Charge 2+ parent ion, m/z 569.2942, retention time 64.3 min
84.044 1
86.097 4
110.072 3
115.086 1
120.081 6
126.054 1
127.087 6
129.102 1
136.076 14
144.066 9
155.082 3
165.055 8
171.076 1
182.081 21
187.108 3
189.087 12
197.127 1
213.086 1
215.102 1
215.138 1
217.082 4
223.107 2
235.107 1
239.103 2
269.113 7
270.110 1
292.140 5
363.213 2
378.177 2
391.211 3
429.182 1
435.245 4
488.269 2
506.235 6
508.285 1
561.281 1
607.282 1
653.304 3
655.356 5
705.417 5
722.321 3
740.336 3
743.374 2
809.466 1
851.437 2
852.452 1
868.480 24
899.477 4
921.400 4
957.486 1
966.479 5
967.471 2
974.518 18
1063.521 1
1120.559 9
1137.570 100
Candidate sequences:
1. GPDGRFLRGY, probability 99%
Mods: none; Monoisotopic mass: 1136.5727 Da; Matched intensity: 30%; Cleavages seen: 7 of 9; Protein match: HLA class I histocompatibility antigen, alpha chain E (HLA-E, P13747); Residues the ladder does not order: G1-P2, G4-R5
Fragment matches:
84.044 1 ?
86.097 4 imm L/I
110.072 3 ?
115.086 1 ?
120.081 6 imm F
126.054 1 ?
127.087 6 a(2)
129.102 1 ?
136.076 14 imm Y
144.066 9 ?
155.082 3 b(2)
165.055 8 ?
171.076 1 ?
182.081 21 y(1)
187.108 3 ?
189.087 12 ?
197.127 1 ?
213.086 1 ?
215.102 1 ?
215.138 1 ?
217.082 4 ?
223.107 2 ?
235.107 1 ?
239.103 2 y(2)
269.113 7 ?
270.110 1 b(3)
292.140 5 ?
363.213 2 ?
378.177 2 y(3)-NH3
391.211 3 ?
429.182 1 ?
435.245 4 ?
488.269 2 ?
506.235 6 ?
508.285 1 y(4)
561.281 1 ?
607.282 1 ?
653.304 3 ?
655.356 5 y(5)
705.417 5 ?
722.321 3 ?
740.336 3 ?
743.374 2 b(7)
809.466 1 ?
851.437 2 ?
852.452 1 ?
868.480 24 y(7)
899.477 4 b(8)
921.400 4 ?
957.486 1 ?
966.479 5 y(8)-NH3
967.471 2 ?
974.518 18 ?
1063.521 1 y(9)-NH3
1120.559 9 ?
1137.570 100 ?

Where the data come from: Species of origin: Homo sapiens. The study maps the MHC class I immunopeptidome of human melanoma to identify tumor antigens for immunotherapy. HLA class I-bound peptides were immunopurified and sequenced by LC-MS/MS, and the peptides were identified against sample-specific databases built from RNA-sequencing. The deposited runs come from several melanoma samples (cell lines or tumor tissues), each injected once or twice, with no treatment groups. Sample conditions: extract: MHC class I immunoprecipitated peptides. Protease treatment was omitted before the peptides were measured. Instrument for these spectra: orbitrap.